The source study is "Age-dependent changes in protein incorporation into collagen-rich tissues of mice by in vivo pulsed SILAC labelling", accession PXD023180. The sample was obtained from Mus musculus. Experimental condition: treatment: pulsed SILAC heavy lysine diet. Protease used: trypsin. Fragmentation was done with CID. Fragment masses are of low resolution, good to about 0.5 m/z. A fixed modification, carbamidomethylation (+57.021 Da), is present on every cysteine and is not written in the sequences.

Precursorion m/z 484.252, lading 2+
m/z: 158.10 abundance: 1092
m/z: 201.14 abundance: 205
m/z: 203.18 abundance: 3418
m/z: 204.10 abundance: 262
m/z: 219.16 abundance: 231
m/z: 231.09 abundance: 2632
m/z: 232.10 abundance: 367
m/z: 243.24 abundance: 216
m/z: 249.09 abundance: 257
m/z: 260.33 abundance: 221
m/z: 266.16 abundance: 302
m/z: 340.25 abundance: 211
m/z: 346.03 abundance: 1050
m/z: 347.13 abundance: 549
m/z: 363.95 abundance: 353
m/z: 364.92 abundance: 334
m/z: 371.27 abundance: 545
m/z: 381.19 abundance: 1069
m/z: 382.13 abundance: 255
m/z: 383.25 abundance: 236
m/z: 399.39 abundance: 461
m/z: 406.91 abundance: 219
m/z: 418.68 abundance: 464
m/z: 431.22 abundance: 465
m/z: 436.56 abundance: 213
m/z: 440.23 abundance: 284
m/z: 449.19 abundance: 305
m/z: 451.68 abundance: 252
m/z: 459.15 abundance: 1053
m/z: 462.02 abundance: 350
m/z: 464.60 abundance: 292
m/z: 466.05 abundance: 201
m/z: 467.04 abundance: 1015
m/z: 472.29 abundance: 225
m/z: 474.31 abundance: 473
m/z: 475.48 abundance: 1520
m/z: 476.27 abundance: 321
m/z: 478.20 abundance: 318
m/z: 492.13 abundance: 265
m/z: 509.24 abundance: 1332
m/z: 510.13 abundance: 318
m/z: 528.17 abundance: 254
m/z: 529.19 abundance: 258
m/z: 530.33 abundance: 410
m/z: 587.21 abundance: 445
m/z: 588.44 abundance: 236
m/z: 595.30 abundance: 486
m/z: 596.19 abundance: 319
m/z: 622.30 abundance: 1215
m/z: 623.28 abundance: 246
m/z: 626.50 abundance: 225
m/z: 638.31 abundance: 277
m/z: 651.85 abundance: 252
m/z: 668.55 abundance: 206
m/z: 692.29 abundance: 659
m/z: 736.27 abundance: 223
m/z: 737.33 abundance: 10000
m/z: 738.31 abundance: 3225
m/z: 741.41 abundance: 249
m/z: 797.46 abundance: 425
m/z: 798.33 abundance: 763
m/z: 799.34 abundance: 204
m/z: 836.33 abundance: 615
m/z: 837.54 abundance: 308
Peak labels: 381.19 y3 +NNK[+6.0201], 509.24 y4 +Q, 622.30 y5 +L, 737.33 y6 +D, 836.33 y7 +V, 231.09 b2 +MV, 346.03 b3 +D, 459.15 b4 +L, 587.21 b5 +Q, 249.09 y2-H2O, 798.33 b7-NH3, 203.18 a2, 431.22 a4, 475.48 p-H2O++, 382.13 y3 13C, 510.13 y4 13C, 623.28 y5 13C, 738.31 y6 13C, 799.34 b7-NH3 13C
First choice: MVDLQNNK[+6.0201], probability 99%
Source protein: Asporin (Aspn, Q99MQ4) | Species: Mus musculus | Neutral mass: 966.489 Da | Order not fixed by the main ion series: N6-K8